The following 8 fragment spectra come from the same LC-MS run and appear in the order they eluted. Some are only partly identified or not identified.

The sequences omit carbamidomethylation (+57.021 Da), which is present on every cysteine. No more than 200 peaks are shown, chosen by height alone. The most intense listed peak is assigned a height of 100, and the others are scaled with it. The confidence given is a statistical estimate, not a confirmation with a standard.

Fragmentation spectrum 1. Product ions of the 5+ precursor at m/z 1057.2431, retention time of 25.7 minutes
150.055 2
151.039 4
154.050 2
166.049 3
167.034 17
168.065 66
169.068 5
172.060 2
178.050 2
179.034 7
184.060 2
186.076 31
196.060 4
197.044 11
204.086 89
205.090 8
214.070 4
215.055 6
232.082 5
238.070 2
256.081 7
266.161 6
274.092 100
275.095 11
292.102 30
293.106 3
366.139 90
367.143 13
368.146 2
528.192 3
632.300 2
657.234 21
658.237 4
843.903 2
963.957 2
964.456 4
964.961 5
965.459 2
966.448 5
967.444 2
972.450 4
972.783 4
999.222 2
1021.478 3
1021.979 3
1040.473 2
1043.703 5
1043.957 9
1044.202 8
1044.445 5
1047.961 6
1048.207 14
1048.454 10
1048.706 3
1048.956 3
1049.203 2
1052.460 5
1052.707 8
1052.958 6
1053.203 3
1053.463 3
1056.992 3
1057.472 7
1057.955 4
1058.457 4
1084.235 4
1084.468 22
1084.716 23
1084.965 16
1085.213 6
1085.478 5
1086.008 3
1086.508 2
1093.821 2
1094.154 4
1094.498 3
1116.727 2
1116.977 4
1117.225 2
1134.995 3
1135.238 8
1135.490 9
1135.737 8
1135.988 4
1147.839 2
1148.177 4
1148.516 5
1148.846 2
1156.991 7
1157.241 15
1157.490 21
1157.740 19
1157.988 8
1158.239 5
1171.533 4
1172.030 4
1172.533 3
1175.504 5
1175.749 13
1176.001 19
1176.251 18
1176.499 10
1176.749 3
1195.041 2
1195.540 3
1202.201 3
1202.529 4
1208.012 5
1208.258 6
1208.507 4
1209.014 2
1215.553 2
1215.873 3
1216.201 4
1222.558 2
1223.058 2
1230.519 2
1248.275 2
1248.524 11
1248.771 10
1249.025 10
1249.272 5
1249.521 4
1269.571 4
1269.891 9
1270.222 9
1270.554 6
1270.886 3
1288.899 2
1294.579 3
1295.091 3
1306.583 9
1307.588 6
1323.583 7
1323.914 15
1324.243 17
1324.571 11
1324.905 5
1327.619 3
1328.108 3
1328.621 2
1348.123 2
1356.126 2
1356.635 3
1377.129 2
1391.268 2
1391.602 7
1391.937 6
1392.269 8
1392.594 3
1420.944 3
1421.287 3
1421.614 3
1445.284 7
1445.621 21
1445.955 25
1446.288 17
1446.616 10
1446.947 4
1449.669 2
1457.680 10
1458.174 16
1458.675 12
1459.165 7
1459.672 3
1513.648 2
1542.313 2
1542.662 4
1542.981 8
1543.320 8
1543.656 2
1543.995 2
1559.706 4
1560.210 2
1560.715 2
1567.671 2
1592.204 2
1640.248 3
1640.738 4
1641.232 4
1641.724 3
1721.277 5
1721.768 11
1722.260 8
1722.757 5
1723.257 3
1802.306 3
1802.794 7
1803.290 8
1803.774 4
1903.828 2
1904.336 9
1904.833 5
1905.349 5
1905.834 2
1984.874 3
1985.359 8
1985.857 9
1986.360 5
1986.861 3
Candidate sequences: not identified

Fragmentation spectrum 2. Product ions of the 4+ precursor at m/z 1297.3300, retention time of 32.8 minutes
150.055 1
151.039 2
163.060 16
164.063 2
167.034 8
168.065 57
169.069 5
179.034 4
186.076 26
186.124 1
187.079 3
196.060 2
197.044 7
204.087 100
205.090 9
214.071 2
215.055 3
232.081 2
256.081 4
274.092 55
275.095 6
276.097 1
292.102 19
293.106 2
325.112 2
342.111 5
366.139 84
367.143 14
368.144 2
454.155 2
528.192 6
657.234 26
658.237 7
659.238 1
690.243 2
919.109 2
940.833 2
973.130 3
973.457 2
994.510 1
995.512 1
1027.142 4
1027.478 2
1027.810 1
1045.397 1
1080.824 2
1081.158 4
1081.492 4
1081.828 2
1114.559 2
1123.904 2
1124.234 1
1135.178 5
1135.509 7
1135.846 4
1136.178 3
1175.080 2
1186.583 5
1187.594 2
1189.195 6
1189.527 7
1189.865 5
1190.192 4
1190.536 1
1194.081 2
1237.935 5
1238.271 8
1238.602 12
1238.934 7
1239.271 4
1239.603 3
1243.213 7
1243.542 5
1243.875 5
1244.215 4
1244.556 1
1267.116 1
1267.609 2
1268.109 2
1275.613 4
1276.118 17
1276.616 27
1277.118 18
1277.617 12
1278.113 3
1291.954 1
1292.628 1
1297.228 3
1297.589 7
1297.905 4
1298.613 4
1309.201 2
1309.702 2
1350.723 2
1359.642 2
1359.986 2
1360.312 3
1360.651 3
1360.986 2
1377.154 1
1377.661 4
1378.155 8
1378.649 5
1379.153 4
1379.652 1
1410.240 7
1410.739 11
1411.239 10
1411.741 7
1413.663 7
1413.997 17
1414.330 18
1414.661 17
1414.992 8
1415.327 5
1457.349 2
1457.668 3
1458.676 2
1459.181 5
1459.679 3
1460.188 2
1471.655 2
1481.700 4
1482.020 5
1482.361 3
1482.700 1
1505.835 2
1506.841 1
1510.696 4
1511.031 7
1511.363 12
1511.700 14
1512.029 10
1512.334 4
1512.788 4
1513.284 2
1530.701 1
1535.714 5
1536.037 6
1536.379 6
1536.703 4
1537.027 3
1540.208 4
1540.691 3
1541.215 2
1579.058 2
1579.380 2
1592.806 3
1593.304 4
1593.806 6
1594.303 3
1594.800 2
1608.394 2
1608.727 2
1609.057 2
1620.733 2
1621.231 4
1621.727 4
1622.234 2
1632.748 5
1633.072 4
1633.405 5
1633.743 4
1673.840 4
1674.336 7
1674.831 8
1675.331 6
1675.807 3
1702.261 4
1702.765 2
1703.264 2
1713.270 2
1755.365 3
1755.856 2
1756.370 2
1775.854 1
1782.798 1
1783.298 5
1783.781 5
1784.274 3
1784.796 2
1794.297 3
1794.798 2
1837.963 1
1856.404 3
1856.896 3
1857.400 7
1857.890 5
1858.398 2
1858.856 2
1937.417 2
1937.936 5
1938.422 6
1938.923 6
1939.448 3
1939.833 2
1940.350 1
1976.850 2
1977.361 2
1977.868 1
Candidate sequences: unidentified

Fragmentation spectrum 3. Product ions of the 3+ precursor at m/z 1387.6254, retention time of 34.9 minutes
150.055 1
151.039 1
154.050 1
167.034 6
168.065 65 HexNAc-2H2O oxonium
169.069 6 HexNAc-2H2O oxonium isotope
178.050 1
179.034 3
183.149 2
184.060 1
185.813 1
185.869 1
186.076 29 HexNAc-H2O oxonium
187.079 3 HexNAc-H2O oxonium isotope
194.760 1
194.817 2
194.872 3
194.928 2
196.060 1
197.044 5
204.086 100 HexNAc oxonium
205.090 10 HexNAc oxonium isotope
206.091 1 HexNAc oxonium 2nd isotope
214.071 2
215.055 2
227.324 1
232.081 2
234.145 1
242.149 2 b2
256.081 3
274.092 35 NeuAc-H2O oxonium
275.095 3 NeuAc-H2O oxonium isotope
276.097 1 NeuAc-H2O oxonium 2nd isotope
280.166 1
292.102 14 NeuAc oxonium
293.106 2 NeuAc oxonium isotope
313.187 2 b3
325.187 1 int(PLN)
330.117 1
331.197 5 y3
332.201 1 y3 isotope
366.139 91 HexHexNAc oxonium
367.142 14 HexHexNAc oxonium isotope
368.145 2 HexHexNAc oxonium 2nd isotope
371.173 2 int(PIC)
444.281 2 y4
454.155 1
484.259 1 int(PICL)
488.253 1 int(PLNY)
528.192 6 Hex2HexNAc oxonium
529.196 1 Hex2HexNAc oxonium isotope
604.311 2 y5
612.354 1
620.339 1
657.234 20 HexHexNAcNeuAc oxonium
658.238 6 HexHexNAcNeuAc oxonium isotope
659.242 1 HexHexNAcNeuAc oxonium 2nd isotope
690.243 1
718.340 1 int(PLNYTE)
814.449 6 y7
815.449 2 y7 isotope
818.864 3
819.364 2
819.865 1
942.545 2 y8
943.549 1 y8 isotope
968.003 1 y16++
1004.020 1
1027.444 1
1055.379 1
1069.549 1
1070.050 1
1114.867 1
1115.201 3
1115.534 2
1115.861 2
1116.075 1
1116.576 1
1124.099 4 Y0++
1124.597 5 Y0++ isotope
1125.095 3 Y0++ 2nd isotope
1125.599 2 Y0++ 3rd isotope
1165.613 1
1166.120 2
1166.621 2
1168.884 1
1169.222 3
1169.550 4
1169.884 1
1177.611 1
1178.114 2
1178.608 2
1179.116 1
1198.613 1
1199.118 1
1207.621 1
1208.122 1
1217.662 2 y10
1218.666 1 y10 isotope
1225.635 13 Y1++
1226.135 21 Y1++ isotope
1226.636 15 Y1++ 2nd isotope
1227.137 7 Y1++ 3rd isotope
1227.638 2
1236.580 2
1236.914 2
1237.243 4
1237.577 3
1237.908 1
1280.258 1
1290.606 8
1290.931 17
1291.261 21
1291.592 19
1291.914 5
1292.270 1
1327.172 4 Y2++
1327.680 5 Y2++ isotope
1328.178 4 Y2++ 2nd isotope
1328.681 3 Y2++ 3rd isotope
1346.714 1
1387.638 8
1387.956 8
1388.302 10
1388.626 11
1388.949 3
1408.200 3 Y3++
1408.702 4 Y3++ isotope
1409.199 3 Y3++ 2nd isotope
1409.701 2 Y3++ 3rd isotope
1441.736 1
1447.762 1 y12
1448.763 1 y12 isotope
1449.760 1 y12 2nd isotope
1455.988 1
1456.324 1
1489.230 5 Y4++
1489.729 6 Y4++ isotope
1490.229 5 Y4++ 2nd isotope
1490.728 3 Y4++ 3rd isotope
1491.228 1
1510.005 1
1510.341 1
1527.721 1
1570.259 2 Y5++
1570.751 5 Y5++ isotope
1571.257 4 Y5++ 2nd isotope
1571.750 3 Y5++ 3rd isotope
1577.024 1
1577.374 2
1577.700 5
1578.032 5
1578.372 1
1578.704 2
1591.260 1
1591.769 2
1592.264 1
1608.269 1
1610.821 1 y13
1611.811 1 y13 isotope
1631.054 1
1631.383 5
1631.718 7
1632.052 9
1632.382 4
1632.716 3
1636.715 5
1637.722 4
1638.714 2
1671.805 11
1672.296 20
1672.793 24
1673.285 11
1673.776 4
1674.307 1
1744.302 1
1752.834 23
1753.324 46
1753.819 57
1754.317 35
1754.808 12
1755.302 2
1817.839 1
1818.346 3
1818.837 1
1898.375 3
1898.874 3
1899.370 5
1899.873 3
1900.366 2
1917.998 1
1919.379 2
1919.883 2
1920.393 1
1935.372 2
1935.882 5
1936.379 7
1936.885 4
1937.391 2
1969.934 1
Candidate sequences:
* LQAPLN[+1913.6770]YTEFQKPICLPSK: 90%
Mods: an N-glycan of composition HexNAc4Hex5NeuAc1 on N6
Matched intensity: 50%
Backbone bonds with an ion: 10 of 18

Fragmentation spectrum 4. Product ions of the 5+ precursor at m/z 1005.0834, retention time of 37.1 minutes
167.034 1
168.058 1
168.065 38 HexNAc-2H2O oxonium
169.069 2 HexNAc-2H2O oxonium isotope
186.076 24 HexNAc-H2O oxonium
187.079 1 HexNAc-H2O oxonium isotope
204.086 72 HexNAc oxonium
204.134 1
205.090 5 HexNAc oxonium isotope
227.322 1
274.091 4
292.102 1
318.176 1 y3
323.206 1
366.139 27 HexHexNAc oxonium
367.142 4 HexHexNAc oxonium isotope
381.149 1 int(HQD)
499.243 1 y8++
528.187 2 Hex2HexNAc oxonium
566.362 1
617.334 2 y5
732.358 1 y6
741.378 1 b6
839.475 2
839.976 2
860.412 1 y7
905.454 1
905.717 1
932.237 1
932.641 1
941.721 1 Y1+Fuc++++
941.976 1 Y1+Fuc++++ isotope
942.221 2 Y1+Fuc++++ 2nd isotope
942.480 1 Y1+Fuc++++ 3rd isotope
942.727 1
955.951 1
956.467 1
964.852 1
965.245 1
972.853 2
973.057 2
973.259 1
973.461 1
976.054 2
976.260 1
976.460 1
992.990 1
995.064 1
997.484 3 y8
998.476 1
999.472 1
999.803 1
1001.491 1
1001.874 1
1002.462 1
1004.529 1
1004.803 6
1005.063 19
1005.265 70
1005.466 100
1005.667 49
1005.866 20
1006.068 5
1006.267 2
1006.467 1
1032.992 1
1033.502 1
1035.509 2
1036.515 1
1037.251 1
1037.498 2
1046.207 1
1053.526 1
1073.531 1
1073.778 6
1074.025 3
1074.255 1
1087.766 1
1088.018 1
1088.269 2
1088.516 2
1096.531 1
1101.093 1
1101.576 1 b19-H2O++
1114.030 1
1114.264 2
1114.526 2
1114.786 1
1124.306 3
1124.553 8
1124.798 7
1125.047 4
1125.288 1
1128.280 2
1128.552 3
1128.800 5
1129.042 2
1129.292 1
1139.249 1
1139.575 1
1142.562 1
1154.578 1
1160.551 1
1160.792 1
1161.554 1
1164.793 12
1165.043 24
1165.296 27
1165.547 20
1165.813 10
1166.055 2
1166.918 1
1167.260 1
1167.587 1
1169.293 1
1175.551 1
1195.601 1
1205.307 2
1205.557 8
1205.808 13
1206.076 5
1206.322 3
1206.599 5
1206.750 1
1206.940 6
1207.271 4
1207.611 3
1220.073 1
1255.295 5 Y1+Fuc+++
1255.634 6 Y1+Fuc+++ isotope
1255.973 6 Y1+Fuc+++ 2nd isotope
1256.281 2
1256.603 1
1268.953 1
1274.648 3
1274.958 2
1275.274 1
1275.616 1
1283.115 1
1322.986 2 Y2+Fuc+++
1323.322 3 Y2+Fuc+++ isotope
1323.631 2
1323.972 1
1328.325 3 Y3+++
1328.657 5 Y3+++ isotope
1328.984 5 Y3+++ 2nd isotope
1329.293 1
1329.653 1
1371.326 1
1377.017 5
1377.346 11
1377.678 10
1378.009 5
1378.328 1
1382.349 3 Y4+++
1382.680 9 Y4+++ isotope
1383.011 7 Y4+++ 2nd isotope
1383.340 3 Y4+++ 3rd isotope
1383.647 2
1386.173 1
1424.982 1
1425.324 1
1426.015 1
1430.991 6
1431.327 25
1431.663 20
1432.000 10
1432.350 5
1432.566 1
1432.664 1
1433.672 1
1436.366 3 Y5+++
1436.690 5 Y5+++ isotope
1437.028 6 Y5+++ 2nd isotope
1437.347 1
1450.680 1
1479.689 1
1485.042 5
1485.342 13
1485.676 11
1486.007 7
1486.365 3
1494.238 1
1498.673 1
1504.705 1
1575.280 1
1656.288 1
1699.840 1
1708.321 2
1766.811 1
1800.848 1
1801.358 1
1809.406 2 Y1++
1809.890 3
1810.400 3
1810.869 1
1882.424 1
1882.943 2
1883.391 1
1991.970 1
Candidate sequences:
* TKPREEQFNSTFRVVSVLTVVHQDWLNGK, glycosylated (about 1607 Da of glycan, composition uncertain): 90%

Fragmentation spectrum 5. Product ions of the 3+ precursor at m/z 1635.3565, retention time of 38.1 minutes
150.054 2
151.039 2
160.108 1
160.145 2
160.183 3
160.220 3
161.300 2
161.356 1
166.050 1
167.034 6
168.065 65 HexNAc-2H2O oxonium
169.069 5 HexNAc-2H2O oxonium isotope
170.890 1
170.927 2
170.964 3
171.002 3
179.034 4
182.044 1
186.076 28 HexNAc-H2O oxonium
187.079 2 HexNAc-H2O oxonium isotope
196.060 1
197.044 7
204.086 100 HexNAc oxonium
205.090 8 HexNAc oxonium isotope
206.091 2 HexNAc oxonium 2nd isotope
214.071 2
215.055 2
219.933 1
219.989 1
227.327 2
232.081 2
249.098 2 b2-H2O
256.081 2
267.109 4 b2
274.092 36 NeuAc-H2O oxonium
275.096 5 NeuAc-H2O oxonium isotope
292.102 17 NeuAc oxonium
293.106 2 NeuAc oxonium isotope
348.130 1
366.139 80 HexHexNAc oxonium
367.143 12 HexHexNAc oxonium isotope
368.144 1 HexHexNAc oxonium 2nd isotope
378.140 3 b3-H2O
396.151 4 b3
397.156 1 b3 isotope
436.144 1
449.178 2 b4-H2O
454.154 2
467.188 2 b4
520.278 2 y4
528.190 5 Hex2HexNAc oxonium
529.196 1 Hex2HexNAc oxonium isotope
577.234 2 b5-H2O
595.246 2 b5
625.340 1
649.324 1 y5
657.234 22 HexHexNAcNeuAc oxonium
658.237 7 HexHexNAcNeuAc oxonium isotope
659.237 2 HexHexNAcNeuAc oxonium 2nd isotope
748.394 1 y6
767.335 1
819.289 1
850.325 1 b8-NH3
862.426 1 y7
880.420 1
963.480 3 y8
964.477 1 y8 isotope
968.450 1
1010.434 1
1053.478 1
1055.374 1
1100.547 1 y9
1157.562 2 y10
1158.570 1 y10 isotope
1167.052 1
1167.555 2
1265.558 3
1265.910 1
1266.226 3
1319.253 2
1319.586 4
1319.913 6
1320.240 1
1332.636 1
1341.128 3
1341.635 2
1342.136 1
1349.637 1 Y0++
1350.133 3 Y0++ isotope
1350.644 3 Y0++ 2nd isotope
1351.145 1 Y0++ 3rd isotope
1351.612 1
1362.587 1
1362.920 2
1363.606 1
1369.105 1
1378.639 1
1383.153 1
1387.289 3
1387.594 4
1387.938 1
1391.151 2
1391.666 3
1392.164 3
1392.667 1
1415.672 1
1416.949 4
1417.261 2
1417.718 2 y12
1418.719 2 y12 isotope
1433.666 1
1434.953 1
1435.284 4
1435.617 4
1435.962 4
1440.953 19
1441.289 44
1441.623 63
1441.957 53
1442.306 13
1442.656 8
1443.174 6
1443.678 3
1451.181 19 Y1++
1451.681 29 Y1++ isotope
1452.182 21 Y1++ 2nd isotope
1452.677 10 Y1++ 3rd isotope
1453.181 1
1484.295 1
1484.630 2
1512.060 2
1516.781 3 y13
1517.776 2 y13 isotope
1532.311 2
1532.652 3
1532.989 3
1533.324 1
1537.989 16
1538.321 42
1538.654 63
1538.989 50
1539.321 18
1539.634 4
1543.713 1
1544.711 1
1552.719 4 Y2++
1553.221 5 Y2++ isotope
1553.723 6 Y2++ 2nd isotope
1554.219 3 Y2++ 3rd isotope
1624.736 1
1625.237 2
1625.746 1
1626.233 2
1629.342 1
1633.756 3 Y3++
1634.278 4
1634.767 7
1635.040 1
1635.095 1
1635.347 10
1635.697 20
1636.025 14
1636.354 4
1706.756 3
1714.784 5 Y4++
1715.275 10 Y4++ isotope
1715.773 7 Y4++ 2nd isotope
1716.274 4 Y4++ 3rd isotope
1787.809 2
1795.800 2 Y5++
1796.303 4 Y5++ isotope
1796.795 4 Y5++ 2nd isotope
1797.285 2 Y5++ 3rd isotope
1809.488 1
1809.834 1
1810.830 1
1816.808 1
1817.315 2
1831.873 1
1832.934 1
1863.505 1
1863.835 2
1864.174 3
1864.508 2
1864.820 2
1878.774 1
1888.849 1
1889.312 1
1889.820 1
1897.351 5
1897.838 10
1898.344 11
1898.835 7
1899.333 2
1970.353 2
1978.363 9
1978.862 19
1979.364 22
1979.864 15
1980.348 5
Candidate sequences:
* EHEAQSN[+2204.7724]ASLDVFLGHTNVEELMK as its M+1 isotope: 90%
Mods: an N-glycan of composition HexNAc4Hex5NeuAc2 on N7
Matched intensity: 43%
Backbone bonds with an ion: 13 of 23

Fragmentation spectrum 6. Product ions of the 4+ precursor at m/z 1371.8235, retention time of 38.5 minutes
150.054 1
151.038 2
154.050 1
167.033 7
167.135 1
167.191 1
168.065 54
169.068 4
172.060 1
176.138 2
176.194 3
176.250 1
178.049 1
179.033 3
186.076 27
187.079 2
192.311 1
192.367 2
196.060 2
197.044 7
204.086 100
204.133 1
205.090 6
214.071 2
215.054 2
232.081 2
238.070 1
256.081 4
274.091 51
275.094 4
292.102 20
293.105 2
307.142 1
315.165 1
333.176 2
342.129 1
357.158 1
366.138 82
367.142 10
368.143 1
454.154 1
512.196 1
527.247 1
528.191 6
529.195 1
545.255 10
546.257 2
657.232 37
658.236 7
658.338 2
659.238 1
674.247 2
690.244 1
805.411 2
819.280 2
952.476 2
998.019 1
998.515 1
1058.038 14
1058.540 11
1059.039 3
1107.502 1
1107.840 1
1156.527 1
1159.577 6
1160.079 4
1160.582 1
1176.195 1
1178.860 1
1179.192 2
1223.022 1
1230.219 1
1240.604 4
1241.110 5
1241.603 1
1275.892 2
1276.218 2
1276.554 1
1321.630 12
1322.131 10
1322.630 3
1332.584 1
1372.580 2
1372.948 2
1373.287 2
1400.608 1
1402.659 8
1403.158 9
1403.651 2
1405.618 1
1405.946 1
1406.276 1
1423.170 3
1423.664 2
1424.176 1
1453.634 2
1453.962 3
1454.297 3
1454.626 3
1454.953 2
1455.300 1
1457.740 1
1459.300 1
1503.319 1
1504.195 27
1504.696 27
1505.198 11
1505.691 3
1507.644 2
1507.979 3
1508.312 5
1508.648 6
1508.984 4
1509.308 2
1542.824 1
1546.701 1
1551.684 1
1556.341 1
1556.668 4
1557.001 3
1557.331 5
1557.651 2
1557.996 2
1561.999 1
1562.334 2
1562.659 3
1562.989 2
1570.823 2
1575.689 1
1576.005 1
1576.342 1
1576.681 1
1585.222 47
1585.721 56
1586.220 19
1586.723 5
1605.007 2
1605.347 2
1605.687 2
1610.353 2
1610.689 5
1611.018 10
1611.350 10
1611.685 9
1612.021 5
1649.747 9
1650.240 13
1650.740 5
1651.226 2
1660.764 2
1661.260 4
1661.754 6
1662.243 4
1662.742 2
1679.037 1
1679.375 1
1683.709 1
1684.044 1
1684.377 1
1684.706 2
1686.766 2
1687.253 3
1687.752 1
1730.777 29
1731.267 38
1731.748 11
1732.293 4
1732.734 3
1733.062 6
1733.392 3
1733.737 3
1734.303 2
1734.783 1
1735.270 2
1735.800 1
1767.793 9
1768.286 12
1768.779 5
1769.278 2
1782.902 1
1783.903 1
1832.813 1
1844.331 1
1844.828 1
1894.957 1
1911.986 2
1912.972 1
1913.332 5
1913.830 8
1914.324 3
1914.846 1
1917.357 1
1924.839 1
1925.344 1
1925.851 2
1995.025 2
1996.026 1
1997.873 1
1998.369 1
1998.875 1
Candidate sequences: no peptide assigned

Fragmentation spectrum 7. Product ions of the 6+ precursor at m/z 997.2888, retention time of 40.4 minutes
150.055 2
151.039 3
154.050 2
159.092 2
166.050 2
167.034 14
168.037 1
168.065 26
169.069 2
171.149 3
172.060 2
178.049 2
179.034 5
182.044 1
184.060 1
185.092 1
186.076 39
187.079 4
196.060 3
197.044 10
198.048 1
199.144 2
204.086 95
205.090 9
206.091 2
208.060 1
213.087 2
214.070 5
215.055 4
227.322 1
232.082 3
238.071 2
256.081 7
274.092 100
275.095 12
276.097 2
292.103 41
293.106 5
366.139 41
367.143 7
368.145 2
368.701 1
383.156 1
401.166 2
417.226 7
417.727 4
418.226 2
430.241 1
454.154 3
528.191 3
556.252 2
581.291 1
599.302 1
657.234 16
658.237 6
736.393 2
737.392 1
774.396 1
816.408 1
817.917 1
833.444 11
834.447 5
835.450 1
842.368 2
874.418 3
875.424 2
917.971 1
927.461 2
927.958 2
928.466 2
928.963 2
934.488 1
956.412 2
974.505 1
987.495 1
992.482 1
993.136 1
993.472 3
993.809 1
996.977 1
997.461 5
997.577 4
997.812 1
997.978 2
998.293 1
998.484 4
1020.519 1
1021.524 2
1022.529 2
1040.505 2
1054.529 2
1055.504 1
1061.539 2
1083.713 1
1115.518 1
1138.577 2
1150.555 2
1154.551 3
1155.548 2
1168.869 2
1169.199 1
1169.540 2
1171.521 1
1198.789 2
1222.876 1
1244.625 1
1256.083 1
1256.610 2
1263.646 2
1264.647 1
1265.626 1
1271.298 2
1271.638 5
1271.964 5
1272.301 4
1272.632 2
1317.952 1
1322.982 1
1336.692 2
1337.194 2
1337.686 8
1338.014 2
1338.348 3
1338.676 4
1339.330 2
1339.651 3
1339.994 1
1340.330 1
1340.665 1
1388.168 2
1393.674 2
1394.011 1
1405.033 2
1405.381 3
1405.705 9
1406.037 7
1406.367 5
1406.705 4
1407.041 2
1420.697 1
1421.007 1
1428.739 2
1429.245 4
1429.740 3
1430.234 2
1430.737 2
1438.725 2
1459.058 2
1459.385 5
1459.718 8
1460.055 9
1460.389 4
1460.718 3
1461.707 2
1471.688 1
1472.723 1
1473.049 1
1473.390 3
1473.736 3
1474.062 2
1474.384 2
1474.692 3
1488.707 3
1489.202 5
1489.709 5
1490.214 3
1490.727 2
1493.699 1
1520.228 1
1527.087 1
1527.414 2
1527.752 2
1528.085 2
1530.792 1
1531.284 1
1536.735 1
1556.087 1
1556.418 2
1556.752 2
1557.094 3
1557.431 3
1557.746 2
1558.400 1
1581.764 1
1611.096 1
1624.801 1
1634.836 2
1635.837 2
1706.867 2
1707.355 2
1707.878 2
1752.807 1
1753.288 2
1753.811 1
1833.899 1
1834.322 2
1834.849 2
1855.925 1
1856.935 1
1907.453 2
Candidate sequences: no reliable match

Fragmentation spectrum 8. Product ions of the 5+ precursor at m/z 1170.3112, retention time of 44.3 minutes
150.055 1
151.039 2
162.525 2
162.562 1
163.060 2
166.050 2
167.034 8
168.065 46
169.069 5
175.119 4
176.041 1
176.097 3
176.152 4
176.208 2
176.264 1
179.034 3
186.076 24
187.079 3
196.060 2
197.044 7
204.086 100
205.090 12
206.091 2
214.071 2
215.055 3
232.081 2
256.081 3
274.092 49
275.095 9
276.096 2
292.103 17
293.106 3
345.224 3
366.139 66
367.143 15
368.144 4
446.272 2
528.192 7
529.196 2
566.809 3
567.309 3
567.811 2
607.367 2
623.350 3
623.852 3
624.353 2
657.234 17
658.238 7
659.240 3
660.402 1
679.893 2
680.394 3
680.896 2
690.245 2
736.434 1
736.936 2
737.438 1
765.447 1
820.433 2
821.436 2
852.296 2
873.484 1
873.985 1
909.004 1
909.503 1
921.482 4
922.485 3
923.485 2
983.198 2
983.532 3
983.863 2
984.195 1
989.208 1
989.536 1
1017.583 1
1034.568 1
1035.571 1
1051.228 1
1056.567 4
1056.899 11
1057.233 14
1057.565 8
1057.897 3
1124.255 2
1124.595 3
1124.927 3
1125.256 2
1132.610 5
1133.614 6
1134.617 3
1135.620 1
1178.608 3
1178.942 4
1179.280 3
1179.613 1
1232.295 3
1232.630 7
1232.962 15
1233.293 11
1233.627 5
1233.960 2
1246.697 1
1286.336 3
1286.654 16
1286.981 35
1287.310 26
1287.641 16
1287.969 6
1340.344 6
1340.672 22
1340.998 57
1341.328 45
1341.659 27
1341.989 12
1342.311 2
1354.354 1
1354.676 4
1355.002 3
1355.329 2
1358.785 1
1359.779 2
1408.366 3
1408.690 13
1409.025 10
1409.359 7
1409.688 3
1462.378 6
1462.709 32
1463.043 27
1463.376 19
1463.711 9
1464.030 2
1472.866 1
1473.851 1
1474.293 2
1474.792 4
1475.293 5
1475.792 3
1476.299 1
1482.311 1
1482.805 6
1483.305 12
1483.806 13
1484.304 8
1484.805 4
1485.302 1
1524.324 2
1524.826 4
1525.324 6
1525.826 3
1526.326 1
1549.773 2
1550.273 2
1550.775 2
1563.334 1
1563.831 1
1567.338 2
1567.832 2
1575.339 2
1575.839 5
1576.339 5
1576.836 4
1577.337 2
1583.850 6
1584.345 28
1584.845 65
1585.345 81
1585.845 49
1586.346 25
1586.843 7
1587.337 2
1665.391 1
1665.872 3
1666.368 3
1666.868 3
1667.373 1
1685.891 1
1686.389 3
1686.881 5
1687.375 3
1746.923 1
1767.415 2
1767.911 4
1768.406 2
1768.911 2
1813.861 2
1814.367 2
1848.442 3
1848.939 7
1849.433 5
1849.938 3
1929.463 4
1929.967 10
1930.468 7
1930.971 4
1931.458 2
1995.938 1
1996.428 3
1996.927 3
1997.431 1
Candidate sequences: no peptide assigned

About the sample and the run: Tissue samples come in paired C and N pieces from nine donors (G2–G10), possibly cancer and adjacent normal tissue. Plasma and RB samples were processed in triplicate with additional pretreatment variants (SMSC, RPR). Recorded for this sample: material: plasma. Digestion of the proteins employed trypsin. Ions fragmented via HCD.